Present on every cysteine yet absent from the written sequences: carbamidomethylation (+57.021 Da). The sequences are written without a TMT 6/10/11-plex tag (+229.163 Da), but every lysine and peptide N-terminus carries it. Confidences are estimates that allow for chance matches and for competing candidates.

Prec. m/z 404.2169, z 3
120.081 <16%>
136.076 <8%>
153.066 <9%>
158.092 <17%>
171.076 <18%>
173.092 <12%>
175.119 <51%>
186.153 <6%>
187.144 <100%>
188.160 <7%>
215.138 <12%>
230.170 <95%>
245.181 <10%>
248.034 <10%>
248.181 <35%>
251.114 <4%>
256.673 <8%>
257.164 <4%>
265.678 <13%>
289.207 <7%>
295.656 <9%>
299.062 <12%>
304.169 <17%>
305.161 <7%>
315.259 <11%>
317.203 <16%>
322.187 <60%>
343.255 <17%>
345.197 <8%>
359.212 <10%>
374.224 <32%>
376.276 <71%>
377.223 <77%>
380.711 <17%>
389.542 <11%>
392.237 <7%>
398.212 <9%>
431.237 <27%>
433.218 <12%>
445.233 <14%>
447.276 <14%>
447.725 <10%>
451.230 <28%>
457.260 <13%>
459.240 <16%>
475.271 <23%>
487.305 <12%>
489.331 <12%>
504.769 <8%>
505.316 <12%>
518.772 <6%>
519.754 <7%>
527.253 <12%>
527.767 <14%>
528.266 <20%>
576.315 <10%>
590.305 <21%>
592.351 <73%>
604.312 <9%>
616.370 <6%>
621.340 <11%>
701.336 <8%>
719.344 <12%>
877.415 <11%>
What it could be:
1. SGTEREFR	99%
Matched intensity: 43%; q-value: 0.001; From protein: ADP/ATP translocase 3 (SLC25A6, P12236); Position in protein: 148-155; Species: Homo sapiens
Ions assigned:
175.119,y1
322.187,y2
451.230,y3
304.169,y4^2
447.725,y7^2
317.203,b1
374.224,b2
475.271,b3
604.312,b4
380.711,b5^2
445.233,b6^2
518.772,b7^2
158.092,y1-17
305.161,y2-17
433.218,y3-18
590.305,y4-17
295.656,y4-17^2
719.344,y5-17
877.415,y7-17
457.260,b3-18
289.207,a1
447.276,a3
576.315,a4
398.212,precursor-18^3
120.081,imm. F
230.170,tag ion

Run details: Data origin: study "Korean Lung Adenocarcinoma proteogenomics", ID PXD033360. Material from Homo sapiens was analysed. Recorded for this sample: material: lung tissue; clinical group: never-smoker lung adenocarcinoma without EGFR or ALK alteration; extract: tryptic peptides, high-pH reversed-phase fraction, global proteome; fraction: 15. Protease used: trypsin. Tandem mass spectra were obtained on Q Exactive by means of HCD fragmentation.